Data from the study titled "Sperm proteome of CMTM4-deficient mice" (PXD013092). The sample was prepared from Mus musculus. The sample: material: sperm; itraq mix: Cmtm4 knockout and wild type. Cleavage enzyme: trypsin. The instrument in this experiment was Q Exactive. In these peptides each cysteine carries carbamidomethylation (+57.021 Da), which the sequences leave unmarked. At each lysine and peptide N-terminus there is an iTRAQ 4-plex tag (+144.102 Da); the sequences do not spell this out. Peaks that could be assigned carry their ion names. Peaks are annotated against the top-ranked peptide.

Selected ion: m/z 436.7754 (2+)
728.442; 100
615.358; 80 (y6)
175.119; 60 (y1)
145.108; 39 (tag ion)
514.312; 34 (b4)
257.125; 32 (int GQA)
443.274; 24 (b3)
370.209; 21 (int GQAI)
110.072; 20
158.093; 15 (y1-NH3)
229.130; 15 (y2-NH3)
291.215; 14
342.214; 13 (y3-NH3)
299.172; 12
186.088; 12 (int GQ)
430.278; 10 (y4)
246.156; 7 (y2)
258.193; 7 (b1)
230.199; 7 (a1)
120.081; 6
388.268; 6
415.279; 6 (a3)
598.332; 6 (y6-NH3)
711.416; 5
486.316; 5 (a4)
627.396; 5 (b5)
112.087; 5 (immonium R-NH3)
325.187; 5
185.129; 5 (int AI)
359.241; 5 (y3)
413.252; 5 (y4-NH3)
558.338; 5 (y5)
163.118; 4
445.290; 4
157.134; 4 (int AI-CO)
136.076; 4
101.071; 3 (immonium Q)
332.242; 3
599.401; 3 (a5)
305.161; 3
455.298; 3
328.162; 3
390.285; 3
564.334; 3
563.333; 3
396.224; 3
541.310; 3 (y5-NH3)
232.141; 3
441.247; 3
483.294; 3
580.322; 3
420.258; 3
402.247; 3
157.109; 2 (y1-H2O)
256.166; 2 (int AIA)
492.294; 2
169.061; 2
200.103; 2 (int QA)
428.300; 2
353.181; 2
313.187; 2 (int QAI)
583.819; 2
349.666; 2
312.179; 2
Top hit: IGQAIAR
Assignment confidence: near certain
Elemental formula: C35[13C]3H69N12[15N]O10
Precursor mass error: +0.1 ppm
Matched intensity: 65%
Bonds covered: 6 of 6
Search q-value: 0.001
Observed mass: 871.536 Da
Residues whose order the peaks leave open: none